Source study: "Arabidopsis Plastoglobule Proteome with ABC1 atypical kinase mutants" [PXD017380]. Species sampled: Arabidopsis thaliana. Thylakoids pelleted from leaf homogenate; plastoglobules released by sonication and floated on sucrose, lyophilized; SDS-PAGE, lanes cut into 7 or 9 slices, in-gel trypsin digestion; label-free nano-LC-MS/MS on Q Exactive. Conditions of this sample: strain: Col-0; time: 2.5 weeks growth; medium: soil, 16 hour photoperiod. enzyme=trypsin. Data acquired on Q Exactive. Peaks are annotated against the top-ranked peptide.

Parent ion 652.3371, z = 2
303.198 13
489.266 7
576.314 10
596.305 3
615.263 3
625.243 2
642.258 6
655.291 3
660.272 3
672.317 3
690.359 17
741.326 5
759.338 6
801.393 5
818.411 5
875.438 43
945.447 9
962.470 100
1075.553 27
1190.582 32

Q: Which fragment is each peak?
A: 962.470 = y9; 875.438 = y8; 1190.582 = y11; 1075.553 = y10; 690.359 = y6; 576.314 = y5; 945.447 = y9-NH3; 818.411 = y7; 801.393 = y7-NH3; 596.305 = b6-H2O

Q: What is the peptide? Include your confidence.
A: IDISGQNSWVGK
ID confidence: high, 99%

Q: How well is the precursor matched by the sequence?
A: Referenced to the computed m/z of 652.3357, the error is +2.2 ppm.